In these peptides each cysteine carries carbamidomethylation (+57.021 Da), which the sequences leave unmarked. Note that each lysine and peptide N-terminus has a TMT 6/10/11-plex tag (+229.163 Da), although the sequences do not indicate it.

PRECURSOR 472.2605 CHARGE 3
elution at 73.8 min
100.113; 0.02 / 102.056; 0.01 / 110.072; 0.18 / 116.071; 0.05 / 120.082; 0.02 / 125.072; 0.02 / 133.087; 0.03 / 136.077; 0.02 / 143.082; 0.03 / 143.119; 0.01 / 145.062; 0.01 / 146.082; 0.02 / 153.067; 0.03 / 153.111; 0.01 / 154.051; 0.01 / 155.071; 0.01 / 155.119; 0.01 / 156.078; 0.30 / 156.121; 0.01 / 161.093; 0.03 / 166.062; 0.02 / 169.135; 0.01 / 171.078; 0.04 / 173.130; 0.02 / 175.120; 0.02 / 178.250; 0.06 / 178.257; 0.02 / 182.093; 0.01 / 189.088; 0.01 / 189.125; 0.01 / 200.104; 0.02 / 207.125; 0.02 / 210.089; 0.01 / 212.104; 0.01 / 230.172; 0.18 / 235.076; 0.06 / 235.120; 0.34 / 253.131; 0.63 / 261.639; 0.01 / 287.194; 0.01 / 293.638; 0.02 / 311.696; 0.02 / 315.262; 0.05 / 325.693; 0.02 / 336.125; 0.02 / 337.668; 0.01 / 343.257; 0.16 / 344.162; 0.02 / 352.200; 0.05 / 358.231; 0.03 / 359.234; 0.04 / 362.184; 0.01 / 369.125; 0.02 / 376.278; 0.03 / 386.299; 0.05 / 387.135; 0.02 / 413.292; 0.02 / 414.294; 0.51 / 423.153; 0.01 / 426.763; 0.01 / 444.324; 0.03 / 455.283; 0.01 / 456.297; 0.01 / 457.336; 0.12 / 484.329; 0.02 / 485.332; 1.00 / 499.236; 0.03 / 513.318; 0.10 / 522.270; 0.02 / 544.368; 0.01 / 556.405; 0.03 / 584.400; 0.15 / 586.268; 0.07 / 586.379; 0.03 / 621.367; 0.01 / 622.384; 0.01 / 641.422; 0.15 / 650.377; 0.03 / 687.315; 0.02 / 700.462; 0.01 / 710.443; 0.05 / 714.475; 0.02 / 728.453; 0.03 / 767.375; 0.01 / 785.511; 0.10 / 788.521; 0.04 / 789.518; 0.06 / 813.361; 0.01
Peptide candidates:
1. LAAVGSTSM[+15.9949]VPH (99%)
Elemental formula: C58[13C]4H104N15[15N]O19S | Mass error: +7.6 ppm | Bond coverage: 11 of 11
What each peak is:
immonium H	110.072
internal-AA	143.082
internal-GS	145.062
y1	156.078
internal-ST-28	161.093
internal-ST-18	171.078
internal-ST	189.088
intact tag	230.172
internal-SM[+15.9949]	235.076
y2-18	235.120
y2	253.131
y5-64^2+	261.639
y5^2+	293.638
a1	315.262
internal-TSM[+15.9949]	336.125
b1	343.257
y6^2+	344.162
y3	352.200
a2	386.299
b2	414.294
a3	457.336
b3	485.332
y4	499.236
y5-64	522.270
a4	556.405
b4	584.400
y5	586.268
b5	641.422
y6	687.315
a6	700.462
b6-18	710.443
b6	728.453
y8-64	767.375
y8-18	813.361

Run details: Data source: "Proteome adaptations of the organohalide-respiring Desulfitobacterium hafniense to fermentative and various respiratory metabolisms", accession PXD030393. Sample organism: Desulfitobacterium hafniense DCB-2. Sample details: strain: DCB-2; material: cells; extract: OFF-Gel peptide fraction; fraction: 10. The enzyme used for digestion was trypsin. Fragmentation was carried out by HCD, with Orbitrap Fusion Lumos as the instrument.